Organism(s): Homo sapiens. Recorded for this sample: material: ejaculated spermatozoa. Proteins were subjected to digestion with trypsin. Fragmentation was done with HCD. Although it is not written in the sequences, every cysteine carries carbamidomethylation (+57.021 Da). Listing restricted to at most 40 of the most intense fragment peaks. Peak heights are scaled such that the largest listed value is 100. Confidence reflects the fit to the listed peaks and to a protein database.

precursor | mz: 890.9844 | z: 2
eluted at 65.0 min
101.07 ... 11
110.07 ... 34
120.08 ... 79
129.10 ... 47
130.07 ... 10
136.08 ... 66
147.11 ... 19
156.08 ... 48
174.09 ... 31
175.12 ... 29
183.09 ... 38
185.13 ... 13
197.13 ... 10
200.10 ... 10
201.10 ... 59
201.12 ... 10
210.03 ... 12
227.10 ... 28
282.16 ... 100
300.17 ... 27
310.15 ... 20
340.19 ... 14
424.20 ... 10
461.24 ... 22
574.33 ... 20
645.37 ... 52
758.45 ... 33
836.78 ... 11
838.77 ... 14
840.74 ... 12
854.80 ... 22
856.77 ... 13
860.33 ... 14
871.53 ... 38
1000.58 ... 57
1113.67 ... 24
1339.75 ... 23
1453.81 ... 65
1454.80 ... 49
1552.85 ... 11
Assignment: (+42.01)-WVGGPEIELIAIATGGR, 0.99
Mods: acetylation on the N-terminus; Molecular formula: C81H129N21O24; Theoretical neutral mass: 1779.9519 Da; Precursor error: +1.3 ppm; Share of listed intensity explained: 45%; Measured neutral mass: 1779.954 Da
Ions assigned:
y1: 175.12
int. IA: 185.13
a1: 201.10
int. PE: 227.10
a2: 300.17
b2-H2O: 310.15
int. PEI: 340.19
b4-H2O: 424.20
y5: 461.24
y6: 574.33
y7: 645.37
y8: 758.45
y9: 871.53
y10: 1000.58
y11: 1113.67
y13: 1339.75
y15: 1453.81
y16: 1552.85